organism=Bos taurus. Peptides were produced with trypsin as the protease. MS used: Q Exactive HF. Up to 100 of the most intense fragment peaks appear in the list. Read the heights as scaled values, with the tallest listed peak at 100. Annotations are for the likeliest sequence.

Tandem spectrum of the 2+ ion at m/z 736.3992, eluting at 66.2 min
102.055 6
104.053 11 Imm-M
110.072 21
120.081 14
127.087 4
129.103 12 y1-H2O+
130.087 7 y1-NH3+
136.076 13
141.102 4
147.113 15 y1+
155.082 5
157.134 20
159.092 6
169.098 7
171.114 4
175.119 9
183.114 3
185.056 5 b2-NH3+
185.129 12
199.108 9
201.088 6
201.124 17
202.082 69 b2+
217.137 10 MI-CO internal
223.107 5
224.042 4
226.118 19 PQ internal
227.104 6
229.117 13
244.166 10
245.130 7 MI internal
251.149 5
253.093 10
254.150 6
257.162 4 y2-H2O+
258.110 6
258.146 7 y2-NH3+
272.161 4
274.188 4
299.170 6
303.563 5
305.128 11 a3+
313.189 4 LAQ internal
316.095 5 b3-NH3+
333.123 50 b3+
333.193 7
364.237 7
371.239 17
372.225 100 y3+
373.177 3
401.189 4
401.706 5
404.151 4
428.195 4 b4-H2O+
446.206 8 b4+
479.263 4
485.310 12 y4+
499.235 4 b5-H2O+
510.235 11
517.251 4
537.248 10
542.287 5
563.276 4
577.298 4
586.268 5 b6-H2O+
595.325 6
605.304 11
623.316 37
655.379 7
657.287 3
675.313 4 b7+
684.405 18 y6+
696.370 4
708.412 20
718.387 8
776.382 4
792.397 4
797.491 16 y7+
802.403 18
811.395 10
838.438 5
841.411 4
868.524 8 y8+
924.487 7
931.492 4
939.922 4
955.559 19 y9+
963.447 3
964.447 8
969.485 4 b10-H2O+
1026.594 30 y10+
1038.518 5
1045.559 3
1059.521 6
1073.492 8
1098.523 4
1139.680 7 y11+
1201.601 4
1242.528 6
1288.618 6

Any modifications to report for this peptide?
Nope.

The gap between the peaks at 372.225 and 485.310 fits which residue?
The difference is 113.085, which corresponds to leucine or isoleucine (L/I), residue mass 113.084.

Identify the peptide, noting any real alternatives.
SNMIASALAQIPQK
Chance of being right: 99%
Likely also present: IASYNIDGTFFPK [z=2] - 185.129 = b2+, 244.166 = y2+, 272.161 = b3+, 696.370 = y6+, 811.395 = y7+, 924.487 = y8+, 1288.618 = y11+